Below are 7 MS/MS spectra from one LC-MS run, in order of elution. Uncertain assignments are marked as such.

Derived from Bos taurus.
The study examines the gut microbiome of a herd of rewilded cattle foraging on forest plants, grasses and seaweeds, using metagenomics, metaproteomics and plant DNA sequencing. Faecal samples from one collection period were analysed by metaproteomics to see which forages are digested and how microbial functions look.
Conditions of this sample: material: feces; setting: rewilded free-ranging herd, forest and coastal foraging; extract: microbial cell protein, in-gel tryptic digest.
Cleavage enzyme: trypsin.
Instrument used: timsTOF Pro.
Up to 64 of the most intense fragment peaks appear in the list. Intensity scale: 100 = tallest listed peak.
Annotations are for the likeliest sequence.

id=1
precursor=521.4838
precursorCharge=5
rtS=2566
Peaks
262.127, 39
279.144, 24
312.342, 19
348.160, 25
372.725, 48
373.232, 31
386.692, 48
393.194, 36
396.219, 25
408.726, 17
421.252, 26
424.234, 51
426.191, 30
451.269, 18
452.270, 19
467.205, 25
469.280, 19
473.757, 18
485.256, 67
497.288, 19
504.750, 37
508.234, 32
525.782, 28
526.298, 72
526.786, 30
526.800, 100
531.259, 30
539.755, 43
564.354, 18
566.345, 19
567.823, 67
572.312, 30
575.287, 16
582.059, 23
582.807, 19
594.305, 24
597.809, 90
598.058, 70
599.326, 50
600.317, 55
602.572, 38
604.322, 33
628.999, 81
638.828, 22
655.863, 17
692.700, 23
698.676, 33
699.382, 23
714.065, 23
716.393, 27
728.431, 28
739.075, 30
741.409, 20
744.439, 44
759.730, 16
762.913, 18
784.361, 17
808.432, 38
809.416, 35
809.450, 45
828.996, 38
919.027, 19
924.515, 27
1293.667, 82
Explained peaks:
ion	m/z
y3 +IYR	451.27
y4 +I	564.35
y6 +PM(+15.99)	808.43
y8++ +GK	497.29
y9++ +G	525.78
y10++ +F	599.33
y11++ +L	655.86
y12++ +S	699.38
y20+++	759.73
b8	809.45
b9++ +H	473.76
b12 +LM(+15.99)S	1293.67
y6-CH4SO	744.44
b8-H2O++	396.22
b12-NH3++	638.83
Suggested sequence: VVQGKEPAHLM(+15.99)SLFGGKPM(+15.99)IIYR
Est. probability: 0.99

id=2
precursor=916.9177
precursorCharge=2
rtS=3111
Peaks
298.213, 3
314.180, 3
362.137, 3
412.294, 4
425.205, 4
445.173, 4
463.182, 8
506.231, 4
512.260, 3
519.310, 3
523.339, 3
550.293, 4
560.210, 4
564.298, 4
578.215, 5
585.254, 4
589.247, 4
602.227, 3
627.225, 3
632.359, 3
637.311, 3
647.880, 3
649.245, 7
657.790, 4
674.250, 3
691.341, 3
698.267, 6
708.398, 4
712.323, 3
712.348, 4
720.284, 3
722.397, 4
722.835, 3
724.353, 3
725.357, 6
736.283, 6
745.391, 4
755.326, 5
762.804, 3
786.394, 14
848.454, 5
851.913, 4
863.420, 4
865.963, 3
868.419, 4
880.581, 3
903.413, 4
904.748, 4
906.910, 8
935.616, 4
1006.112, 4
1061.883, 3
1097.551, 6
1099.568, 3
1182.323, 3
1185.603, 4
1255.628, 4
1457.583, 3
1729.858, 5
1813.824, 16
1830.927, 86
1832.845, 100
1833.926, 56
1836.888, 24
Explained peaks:
ion	m/z
y6	724.35
y9 +PYL	1097.55
y11 +AS	1255.63
b3 +DM(+15.99)V	362.14
b4 +T	463.18
b5 +D	578.22
b6 +A	649.25
b7 +S	736.28
b4-H2O	445.17
b5-H2O	560.21
b6-CH4SO	585.25
Suggested sequence: DM(+15.99)VTDASPYLFEATEK
Est. probability: 0.90

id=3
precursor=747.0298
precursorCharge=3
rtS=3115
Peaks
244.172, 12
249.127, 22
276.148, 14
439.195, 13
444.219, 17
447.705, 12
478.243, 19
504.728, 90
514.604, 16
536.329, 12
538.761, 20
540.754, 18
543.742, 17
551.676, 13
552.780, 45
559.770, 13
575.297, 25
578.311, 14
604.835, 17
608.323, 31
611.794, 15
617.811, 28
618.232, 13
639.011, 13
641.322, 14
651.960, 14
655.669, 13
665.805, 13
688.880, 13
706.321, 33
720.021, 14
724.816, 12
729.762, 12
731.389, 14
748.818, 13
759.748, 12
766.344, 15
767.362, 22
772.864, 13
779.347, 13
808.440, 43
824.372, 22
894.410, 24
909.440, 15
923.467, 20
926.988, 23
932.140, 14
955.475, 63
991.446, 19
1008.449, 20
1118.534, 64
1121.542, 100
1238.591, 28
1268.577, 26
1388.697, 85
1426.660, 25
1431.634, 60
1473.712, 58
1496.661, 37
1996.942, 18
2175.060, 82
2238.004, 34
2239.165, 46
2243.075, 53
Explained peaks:
ion	m/z
y6	608.32
y8 +LS	808.44
y9 +M(+15.99)	955.48
y9++	478.24
y10 +Y	1118.53
y10++	559.77
y13 +QNL	1473.71
y18	1996.94
b7	766.34
b8 +Q	894.41
b8++	447.71
b9 +N	1008.45
b9++	504.73
b10 +L	1121.54
b12 +YM(+15.99)	1431.63
b13++ +L	772.86
b8-NH3++	439.20
Suggested sequence: NQDHSALQNLYM(+15.99)LSSTVSSK
Est. probability: 0.90

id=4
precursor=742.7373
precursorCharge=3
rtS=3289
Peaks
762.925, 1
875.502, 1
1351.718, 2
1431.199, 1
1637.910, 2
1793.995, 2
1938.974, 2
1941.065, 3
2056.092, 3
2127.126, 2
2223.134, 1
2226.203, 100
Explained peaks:
ion	m/z
y9	875.50
y14++	762.93
y15 +L	1637.91
y17 +GV	1794.00
y18 +F	1941.07
y19 +D	2056.09
y20 +A	2127.13
b12	1351.72
p	2226.20
Suggested sequence: VADFGVLHRNELSGALTGLTR
Est. probability: 0.90

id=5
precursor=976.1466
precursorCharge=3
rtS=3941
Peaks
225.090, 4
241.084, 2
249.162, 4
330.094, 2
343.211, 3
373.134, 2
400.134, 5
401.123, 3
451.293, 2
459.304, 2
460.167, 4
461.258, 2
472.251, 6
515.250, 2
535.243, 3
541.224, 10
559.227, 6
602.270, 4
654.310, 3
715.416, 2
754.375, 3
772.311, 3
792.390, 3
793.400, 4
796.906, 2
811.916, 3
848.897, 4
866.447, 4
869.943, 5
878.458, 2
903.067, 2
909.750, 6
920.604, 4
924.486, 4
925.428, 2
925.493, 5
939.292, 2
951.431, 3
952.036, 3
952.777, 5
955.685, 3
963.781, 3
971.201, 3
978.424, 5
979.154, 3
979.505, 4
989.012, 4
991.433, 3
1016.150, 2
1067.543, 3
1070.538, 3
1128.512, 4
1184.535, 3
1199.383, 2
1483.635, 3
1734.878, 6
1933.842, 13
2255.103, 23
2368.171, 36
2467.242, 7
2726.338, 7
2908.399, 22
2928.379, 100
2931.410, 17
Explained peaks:
ion	m/z
y4	459.30
y8++	461.26
y15	1734.88
y16++ +L	924.49
y17++ +E	989.01
y18++ +Y	1070.54
y19 +D	2255.10
y20 +I	2368.17
y21 +V	2467.24
y24 +DGS	2726.34
b4	373.13
b5 +S	460.17
b6 +V	559.23
b6-H2O	541.22
b7-H2O	654.31
Suggested sequence: AEDGSVIDYELIDQDARDLYDAGVKR
Est. probability: 0.90

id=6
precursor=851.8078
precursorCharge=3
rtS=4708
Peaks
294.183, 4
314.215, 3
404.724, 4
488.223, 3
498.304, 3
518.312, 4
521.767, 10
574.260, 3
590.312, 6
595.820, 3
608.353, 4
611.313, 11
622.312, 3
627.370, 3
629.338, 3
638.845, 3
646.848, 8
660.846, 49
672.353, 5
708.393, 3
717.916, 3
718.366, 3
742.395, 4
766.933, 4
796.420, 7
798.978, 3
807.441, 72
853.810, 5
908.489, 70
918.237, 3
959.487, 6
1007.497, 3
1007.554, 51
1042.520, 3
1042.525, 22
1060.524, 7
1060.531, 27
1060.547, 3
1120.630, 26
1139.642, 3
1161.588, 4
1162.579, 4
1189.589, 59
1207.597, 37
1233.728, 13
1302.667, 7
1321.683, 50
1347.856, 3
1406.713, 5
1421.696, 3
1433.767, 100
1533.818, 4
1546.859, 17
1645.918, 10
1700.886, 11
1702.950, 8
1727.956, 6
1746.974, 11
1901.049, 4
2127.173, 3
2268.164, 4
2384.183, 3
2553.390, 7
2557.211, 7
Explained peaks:
ion	m/z
y8	908.49
y9 +V	1007.55
y10 +L	1120.63
y11 +L	1233.73
b13++	660.85
b14 +L	1433.77
b15 +L	1546.86
b16 +V	1645.92
y11-H2O++	608.35
b13-H2O	1302.67
b14-H2O++	708.39
p	2553.39
Suggested sequence: KLELESKGGGSHPLLVPYDTLTAK
Est. probability: 0.60
Other contenders: something else (prob. 0.40)

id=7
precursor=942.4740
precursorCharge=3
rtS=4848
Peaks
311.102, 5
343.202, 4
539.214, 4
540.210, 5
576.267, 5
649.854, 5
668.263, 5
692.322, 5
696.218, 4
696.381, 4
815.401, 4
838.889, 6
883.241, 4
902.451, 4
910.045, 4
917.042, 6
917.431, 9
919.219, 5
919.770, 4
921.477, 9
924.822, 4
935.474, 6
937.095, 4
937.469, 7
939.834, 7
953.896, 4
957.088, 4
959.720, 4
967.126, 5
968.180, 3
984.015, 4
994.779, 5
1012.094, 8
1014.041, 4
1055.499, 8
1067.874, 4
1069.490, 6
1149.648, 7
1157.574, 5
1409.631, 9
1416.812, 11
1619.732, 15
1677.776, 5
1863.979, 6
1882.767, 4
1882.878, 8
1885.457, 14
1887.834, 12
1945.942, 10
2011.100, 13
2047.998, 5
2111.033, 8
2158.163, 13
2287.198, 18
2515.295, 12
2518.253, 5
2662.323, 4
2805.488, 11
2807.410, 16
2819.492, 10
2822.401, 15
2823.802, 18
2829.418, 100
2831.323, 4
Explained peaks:
ion	m/z
y10	1149.65
y13 +PLG	1416.81
y18	2011.10
y19 +F	2158.16
y20 +E	2287.20
y22 +DI	2515.30
y23 +M(+15.99)	2662.32
b2 +YM(+15.99)	311.10
b4 +DI	539.21
b5 +E	668.26
b11	1409.63
b13 +PL	1619.73
b14++ +G	838.89
b17 +GVI	1945.94
Suggested sequence: YM(+15.99)DIEFDFKGFPLGGVITNYLLEK
Est. probability: 0.90